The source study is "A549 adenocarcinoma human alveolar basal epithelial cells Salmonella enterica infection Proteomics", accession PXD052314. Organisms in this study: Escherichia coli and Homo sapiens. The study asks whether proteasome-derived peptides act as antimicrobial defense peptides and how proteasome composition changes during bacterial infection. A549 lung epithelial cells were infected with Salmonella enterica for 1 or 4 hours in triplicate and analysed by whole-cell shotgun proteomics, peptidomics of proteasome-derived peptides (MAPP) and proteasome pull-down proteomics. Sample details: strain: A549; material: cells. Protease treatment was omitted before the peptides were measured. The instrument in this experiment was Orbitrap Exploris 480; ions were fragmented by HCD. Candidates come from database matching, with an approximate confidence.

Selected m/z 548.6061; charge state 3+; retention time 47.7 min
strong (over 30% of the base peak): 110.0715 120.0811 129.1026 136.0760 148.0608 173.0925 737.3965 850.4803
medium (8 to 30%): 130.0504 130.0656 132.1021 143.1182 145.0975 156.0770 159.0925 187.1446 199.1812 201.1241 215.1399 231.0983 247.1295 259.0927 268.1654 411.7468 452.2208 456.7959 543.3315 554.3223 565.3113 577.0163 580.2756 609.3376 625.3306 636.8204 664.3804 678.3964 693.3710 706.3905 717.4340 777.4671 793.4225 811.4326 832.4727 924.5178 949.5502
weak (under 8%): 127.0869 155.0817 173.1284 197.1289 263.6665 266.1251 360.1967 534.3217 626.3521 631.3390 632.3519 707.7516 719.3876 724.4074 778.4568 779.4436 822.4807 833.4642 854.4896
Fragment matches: 110.0715 = immonium H | 132.1021 = y1 | 136.0760 = immonium Y | 231.0983 = a2 | 259.0927 = b2 | 543.3315 = y5 | 580.2756 = y11^2+ | 636.8204 = y12^2+ | 693.3710 = y13^2+ | 706.3905 = y6 | 793.4225 = y7
Likeliest peptide: EELLGDGHSYSPRAI (0.99)
Calculated monoisotopic mass: 1642.7951 Da
Bond coverage: 7 of 14
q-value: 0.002
Protein: Proteasome subunit beta type-4 (PSMB4, P28070)
Organism: Homo sapiens
Measured neutral mass: 1642.796 Da